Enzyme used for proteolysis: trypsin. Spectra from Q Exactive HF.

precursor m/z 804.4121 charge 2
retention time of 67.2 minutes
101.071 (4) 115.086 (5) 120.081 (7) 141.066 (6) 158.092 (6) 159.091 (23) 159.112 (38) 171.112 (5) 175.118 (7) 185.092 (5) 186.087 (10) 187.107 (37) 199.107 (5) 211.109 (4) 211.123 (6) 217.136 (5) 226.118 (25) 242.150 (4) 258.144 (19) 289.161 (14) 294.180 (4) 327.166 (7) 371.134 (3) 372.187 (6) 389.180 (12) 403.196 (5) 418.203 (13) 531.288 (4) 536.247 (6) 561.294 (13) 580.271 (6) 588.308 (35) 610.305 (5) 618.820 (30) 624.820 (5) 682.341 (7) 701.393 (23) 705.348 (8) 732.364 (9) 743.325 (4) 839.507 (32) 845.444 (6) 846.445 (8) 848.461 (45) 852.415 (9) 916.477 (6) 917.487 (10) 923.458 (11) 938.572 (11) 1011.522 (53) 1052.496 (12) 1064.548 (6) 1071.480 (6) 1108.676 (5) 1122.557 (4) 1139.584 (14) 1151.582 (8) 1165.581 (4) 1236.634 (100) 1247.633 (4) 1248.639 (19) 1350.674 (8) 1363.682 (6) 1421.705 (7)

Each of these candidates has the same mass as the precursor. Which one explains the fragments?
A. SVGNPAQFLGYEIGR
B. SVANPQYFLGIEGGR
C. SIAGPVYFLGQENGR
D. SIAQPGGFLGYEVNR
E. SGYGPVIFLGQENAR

B

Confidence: 0.99
Peak assignments: y1 (175.118), y3 (289.161), y4 (418.203), y5 (531.288), y6 (588.308), y7 (701.393), y8 (848.461), y9 (1011.522), y10 (1139.584), y11 (1236.634), y11++ (618.820), y12 (1350.674), y13 (1421.705), b2 (187.107), b3 (258.144), b4 (372.187), y1-NH3 (158.092), y10-NH3 (1122.557), y10-H2O++ (561.294), y11-NH3++ (610.305), b6-NH3 (580.271), a2 (159.112), int. VA (171.112), int. AN (186.087), int. PQ (226.118), int. PQY (389.180), int. PQYF (536.247), Imm-Q (101.071), Imm-F (120.081)